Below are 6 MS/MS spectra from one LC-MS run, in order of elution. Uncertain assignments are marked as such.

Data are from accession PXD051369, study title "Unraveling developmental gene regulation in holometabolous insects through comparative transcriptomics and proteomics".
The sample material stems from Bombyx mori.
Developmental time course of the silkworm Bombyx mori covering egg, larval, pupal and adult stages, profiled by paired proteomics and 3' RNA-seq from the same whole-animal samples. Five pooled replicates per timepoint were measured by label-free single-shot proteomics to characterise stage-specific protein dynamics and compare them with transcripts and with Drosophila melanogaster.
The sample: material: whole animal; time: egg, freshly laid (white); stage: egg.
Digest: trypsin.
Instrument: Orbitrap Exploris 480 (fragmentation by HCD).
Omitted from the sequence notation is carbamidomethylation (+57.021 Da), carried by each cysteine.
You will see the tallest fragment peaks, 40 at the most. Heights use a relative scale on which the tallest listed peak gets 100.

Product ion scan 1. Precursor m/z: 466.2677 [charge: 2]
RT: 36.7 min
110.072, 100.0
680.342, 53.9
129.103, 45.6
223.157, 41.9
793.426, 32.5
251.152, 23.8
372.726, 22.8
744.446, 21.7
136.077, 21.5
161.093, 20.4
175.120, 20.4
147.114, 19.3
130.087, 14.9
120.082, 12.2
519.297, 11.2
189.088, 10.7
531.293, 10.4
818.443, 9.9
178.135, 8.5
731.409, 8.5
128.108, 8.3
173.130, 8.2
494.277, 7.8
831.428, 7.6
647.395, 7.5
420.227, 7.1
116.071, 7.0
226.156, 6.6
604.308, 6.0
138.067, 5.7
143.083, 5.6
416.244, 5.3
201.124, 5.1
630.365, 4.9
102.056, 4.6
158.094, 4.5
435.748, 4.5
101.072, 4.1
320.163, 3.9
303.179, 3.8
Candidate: ISTVVEQR - 90%
Molecular formula: C39H70N12O14
Cleavages seen: 6 of 7
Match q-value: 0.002
Observed mass: 930.521 Da
Order not fixed by the main ion series: V5-E6
Identified fragments:
101.07  immonium Q
102.06  immonium E
158.09  y1-NH3
173.13  a2
175.12  y1
201.12  b2
303.18  y2
531.29  y4
630.37  y5
731.41  y6
818.44  y7

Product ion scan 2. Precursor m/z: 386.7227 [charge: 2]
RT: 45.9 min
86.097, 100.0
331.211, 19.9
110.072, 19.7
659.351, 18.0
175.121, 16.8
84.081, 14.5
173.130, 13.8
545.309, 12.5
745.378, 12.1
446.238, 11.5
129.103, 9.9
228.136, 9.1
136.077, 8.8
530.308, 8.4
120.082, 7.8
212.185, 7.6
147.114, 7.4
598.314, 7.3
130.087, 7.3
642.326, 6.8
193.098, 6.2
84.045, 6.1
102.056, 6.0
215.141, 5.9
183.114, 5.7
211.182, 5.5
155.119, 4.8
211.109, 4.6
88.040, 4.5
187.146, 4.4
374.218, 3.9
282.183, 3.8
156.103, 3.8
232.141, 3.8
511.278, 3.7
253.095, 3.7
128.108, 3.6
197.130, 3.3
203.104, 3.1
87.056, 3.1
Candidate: LNVDVGR - 98%
Molecular formula: C32H57N11O11
Cleavages seen: 6 of 6
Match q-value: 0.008
Observed mass: 771.431 Da
Order not fixed by the main ion series: none
Identified fragments:
86.10  immonium L/I
87.06  immonium N
88.04  immonium D
175.12  y1
211.11  b2-NH3
228.14  b2
232.14  y2
331.21  y3
446.24  y4
545.31  y5
642.33  y6-NH3
659.35  y6
Probably mixed in: ITTVFSHAQR, 3+, precursor 387.22. Ions: b2 215.14, y3 374.22, y4 511.28, y5 598.31, y6 745.38

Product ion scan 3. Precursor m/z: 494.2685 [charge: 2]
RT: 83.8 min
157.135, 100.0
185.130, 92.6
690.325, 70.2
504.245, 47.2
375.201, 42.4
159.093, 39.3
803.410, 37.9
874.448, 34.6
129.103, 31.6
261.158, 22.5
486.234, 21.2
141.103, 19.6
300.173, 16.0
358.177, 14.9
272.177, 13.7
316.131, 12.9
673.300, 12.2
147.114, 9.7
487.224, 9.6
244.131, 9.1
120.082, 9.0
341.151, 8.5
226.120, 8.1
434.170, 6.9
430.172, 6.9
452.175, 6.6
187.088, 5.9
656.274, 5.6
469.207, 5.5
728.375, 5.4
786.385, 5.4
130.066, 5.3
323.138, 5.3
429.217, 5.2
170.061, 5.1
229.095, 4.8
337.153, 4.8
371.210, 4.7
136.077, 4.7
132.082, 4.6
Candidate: IADFGLSHK - 60% or other - 40%
Observed mass: 986.522 Da
Identified fragments:
120.08  immonium F
129.10  y1-H2O
147.11  y1
157.14  a2
185.13  b2
371.21  y3
429.22  b4-H2O
486.23  b5-H2O
504.25  b5
786.39  y7-NH3
803.41  y7
874.45  y8

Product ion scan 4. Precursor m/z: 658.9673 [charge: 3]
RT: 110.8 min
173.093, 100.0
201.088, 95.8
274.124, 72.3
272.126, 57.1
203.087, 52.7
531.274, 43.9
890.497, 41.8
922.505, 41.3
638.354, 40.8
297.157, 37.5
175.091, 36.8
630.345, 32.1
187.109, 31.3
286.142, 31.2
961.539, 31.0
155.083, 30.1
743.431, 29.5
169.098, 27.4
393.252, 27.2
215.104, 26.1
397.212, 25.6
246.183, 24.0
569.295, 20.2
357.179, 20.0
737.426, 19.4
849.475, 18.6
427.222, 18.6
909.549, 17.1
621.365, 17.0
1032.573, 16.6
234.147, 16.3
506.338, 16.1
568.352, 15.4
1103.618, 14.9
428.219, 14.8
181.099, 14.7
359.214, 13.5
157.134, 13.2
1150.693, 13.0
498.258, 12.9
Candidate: no peptide assigned
Observed mass: 1973.880 Da

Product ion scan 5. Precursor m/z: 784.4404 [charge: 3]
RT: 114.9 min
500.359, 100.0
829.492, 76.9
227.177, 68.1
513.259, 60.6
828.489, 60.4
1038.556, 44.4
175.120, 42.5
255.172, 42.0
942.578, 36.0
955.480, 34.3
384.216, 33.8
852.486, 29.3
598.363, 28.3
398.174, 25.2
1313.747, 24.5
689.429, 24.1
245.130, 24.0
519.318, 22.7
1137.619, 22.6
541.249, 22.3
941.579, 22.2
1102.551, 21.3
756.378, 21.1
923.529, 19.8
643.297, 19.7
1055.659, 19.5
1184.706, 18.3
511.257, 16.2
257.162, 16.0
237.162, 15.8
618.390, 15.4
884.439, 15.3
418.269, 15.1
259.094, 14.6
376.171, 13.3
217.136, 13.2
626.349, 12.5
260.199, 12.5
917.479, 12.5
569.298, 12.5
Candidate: no reliable match
Observed mass: 2350.299 Da

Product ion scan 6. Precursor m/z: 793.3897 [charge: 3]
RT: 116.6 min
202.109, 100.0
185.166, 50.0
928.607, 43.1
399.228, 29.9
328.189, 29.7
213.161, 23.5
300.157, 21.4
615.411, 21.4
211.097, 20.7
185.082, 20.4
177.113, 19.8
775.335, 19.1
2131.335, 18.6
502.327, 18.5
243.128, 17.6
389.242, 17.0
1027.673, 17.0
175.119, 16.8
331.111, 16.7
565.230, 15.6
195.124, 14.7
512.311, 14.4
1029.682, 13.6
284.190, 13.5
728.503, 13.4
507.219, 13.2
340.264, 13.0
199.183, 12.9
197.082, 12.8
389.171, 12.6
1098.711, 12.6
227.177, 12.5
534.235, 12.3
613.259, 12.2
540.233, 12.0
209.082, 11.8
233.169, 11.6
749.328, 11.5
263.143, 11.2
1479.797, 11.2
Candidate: no peptide assigned
Observed mass: 2377.147 Da